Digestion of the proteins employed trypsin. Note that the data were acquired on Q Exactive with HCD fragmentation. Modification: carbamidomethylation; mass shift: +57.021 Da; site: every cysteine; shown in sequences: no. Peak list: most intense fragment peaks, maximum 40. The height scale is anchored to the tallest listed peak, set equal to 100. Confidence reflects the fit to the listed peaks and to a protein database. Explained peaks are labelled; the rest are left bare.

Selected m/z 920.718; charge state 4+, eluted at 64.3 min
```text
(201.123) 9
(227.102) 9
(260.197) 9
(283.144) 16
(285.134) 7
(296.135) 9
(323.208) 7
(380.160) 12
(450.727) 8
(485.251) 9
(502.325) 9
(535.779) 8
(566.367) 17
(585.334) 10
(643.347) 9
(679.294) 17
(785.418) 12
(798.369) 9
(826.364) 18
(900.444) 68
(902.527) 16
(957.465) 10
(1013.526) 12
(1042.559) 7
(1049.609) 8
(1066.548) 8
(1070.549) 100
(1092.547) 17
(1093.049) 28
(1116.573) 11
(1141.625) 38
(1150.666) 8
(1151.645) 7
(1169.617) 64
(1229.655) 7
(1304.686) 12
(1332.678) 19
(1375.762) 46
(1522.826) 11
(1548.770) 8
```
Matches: unassigned